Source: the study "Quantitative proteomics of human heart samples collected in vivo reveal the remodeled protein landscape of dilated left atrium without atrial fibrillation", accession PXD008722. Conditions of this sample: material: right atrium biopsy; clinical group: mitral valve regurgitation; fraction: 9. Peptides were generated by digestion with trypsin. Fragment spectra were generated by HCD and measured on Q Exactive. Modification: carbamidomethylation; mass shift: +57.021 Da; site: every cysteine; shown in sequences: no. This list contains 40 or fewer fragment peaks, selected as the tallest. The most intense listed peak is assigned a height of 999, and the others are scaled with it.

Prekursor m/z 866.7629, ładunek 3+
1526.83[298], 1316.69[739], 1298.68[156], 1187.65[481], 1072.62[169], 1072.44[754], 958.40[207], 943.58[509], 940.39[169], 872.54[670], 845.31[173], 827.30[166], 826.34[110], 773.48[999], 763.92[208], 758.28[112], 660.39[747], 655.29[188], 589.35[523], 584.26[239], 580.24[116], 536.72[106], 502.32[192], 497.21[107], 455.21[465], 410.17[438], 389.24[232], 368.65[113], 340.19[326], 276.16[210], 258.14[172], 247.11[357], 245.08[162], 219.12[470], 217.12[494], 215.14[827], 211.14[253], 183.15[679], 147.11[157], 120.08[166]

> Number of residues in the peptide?
23 residues.

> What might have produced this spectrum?
M(+15.99)VYSTCSLNPIEDEAVIASLLEK
Chance of being right: 0.99
Next best: -

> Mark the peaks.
[(147.11, "y1"), (183.15, "internal PI-28"), (211.14, "internal PI"), (219.12, "a2"), (245.08, "internal ED"), (247.11, "b2"), (258.14, "y2-18"), (276.16, "y2"), (340.19, "internal PIE"), (389.24, "y3"), (410.17, "b3"), (455.21, "internal PIED"), (497.21, "b4"), (502.32, "y4"), (580.24, "b5-18"), (584.26, "internal PIEDE"), (589.35, "y5"), (655.29, "internal PIEDEA"), (660.39, "y6"), (758.28, "b6"), (763.92, "y14^2+"), (773.48, "y7"), (827.30, "b7-18"), (845.31, "b7"), (872.54, "y8"), (940.39, "b8-18"), (943.58, "y9"), (958.40, "b8"), (1072.44, "b9"), (1072.62, "y10"), (1187.65, "y11"), (1298.68, "y12-18"), (1316.69, "y12"), (1526.83, "y14")]